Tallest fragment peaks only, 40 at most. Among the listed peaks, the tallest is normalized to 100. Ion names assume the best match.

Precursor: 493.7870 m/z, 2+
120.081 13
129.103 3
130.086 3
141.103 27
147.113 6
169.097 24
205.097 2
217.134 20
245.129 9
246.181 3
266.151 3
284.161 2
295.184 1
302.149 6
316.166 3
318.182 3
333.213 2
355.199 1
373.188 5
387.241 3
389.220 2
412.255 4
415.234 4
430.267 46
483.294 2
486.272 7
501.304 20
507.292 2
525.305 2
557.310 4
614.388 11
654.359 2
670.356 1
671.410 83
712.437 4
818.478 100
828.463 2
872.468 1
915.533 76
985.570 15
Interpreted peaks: 120.081 (F immonium), 129.103 (y(1)-H2O), 130.086 (y(1)-NH3), 141.103 (a(2)), 147.113 (y(1)), 169.097 (b(2)), 205.097 (int. FG), 217.134 (int. PF-CO), 245.129 (int. PF), 246.181 (y(2)), 266.151 (int. PSV-H2O), 284.161 (int. PSV), 302.149 (int. PFG), 316.166 (b(3)), 318.182 (int. FGL), 333.213 (y(3)), 355.199 (int. APSV), 373.188 (b(4)), 389.220 (int. FGLA), 412.255 (y(4)-H2O), 415.234 (int. PFGL), 430.267 (y(4)), 483.294 (y(5)-H2O), 486.272 (b(5)), 501.304 (y(5)), 557.310 (b(6)), 614.388 (y(6)), 654.359 (b(7)), 671.410 (y(7)), 818.478 (y(8)), 915.533 (y(9))
ID: APFGLAPSVK, 99%
Mods: none; Chemical formula: C47H75N11O12; Precursor mass error: -0.2 ppm

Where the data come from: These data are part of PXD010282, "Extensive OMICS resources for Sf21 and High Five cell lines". The study covers Spodoptera frugiperda and Trichoplusia ni. Digested with trypsin. The peak lists were processed by MaxQuant, which moves fragments of known charge to their 1+ m/z.